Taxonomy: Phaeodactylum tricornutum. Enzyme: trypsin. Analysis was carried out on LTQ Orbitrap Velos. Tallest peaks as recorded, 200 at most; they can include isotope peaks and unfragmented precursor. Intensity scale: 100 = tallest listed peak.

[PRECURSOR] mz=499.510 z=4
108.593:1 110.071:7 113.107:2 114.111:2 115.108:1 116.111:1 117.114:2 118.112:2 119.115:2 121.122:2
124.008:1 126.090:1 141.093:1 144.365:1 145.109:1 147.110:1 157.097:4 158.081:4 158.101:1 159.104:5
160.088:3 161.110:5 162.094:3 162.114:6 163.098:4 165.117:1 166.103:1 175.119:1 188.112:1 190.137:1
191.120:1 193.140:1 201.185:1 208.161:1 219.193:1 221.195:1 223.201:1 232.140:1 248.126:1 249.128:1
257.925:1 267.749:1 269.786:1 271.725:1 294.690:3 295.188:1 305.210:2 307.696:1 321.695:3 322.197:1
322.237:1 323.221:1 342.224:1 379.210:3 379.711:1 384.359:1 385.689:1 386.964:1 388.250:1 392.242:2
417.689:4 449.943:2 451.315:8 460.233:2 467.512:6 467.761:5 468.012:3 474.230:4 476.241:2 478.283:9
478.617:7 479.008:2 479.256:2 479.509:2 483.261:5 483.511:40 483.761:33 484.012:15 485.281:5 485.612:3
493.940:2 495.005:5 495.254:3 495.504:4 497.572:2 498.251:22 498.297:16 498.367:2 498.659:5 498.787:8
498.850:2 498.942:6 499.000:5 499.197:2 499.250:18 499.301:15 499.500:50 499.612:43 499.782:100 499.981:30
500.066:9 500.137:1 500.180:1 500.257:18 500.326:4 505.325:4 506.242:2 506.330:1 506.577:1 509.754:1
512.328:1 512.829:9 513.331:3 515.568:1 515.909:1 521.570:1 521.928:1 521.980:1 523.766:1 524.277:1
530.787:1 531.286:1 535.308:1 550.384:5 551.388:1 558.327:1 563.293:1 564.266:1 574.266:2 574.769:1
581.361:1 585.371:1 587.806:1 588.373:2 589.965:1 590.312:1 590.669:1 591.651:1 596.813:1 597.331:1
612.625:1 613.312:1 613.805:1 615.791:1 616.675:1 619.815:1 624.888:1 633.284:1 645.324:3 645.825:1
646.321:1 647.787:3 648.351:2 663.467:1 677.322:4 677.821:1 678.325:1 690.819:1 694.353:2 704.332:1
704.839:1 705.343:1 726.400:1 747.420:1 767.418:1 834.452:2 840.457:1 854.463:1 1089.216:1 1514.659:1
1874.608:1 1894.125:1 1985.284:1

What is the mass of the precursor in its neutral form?
1994.011 Da. Working: subtract the proton mass 1.00728 from the m/z, then multiply by 4.

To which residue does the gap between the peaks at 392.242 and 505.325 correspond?
They sit 113.083 apart, and that matches leucine or isoleucine (L/I) (residue mass 113.084).

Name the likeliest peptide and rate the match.
[+304.2054]-SLHDNM[+15.9949]EM[+15.9949]LHK[+304.2054] [99%]

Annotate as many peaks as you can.
110.07	immonium H
113.11	reporter ion
114.11	reporter ion
115.11	reporter ion
116.11	reporter ion
117.11	reporter ion
118.11	reporter ion
119.12	reporter ion
121.12	reporter ion
294.69	y2++
305.21	tag ion
321.70	b3++
322.20	b3++ iso1
379.21	b4++
379.71	b4++ iso1
392.24	b1
451.32	y1
483.51	parent-CH4SO++++
483.76	parent-CH4SO++++ iso1
484.01	parent-CH4SO++++ iso2
495.01	parent-H2O++++
495.25	parent-NH3++++
495.50	parent-NH3++++ iso1
497.57	y9+++
505.33	b2
506.33	b2 iso1
509.75	b6++
515.57	b10+++
574.27	b7++
574.77	b7++ iso1
587.81	y7-CH4SO++
588.37	y2
619.82	y7++
645.32	y8-CH4SO++
645.83	y8-CH4SO++ iso1
646.32	y8-CH4SO++ iso2
647.79	b8++
677.32	y8++
677.82	y8++ iso1
678.33	y8++ iso2
704.33	b9++
704.84	b9++ iso1